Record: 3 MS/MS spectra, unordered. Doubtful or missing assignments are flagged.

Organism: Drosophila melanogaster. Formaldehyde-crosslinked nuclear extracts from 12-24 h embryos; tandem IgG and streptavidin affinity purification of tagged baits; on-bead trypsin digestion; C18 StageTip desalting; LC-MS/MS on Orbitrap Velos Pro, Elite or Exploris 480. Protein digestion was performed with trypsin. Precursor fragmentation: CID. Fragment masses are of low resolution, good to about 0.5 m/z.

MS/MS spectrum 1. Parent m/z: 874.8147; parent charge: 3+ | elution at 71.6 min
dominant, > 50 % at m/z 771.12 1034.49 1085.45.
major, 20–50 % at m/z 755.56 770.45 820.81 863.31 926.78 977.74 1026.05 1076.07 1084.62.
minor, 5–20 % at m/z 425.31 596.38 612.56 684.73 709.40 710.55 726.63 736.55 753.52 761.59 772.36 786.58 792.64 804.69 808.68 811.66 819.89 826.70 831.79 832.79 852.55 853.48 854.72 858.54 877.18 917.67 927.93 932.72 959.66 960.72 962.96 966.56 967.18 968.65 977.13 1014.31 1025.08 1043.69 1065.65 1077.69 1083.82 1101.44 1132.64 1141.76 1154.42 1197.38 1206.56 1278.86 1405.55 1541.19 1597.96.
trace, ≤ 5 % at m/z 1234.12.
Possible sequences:
1. LVELTNTVNVPQEIIHLIGSGPAAH | 90%
Chemical formula: C117H192N32O36
Intensity explained: 32%
Bond coverage: 11 of 24
Fragment ions:
* 596.38 = y7
* 709.40 = y8
* 753.52 = b7-H2O
* 770.45 = y15^2
* 819.89 = y16^2
* 852.55 = b8-H2O
* 853.48 = b8-NH3
* 877.18 = y17^2
* 917.67 = y18-H2O^2
* 926.78 = y18^2
* 959.66 = y10
* 966.56 = b9-H2O
* 977.13 = y19^2
* 1014.31 = b18^2
* 1025.08 = y20-H2O^2
* 1034.49 = y20^2
* 1065.65 = b10-H2O
* 1084.62 = y21^2
* 1154.42 = b22-H2O^2
* 1234.12 = b24^2

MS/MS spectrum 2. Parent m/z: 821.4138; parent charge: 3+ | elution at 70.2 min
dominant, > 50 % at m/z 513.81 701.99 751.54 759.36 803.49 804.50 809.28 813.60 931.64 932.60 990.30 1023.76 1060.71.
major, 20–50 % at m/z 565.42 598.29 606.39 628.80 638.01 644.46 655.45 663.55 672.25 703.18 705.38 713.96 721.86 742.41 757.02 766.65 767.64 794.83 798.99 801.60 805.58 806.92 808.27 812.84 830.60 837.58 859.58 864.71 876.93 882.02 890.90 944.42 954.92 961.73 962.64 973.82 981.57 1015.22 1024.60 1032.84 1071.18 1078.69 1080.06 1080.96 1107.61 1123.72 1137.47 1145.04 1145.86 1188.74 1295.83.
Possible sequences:
1. VVGDLAQFMVQN[+0.9840]DLTADQVLER | 75%
2. VVGDLAQFMVQ[+0.9840]NDLTADQVLER | 5%
The site of the modification is ambiguous.
Fragment ions (top candidate):
* 638.01 = y11^2
* 644.46 = y5
* 655.45 = a7
* 701.99 = y12^2
* 751.54 = y13^2
* 759.36 = y6
* 766.65 = b14^2
* 830.60 = y7 or b8
* 890.90 = y15^2
* 931.64 = y8
* 954.92 = y16^2
* 961.73 = b9
* 962.64 = b9 M+1
* 990.30 = y17^2
* 1023.76 = b19^2
* 1060.71 = b10
* 1071.18 = b20-H2O^2
* 1080.06 = b20^2
* 1145.04 = b21^2
* 1188.74 = b11

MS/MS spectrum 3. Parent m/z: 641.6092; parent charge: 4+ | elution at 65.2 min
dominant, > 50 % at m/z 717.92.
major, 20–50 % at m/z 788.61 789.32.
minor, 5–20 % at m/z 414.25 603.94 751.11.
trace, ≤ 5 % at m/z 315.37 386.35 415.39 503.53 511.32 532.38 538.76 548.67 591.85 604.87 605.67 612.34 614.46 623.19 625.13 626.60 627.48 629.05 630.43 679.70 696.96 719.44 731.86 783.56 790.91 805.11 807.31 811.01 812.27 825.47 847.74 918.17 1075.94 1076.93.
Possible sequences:
1. TVNVPQEIIHLIGSGPAAHVAGVAGR | 75%
Fragment ions:
* 386.35 = a4
* 414.25 = b4
* 415.39 = b4 M+1
* 603.94 = y14^2
* 788.61 = y24^3